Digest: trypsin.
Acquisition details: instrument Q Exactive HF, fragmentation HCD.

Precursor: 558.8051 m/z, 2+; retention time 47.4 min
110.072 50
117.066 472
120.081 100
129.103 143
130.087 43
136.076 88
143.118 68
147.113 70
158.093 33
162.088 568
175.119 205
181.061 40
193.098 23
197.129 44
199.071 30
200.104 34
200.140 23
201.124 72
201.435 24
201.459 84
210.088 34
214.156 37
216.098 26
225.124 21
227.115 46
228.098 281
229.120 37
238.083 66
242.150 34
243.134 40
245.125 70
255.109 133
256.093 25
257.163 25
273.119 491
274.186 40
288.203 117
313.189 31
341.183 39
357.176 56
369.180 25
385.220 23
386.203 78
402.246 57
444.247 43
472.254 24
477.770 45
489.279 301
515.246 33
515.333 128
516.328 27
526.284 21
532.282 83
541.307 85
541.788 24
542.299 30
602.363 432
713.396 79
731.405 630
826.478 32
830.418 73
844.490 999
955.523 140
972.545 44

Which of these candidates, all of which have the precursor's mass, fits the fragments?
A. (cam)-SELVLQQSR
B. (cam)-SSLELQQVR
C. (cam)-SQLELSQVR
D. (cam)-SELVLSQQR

The answer is C. Looking at matched b and y ions, we get 2 for A, 4 for B, 11 for C and 2 for D.

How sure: fairly confident, 85%
Ions assigned:
- 175.119: y1
- 274.186: y2
- 402.246: y3
- 489.279: y4
- 602.363: y5
- 731.405: y6
- 844.490: y7
- 972.545: y8
- 273.119: b2
- 386.203: b3
- 515.246: b4
- 158.093: y1-NH3
- 257.163: y2-NH3
- 385.220: y3-NH3
- 472.254: y4-NH3
- 713.396: y6-H2O
- 826.478: y7-H2O
- 955.523: y8-NH3
- 477.770: y8-H2O^2
- 255.109: b2-H2O
- 256.093: b2-NH3
- 369.180: b3-NH3
- 117.066: a1
- 245.125: a2
- 201.124: int LS
- 214.156: int QL-CO
- 216.098: int SQ
- 225.124: int LE-H2O
- 242.150: int QL
- 243.134: int LE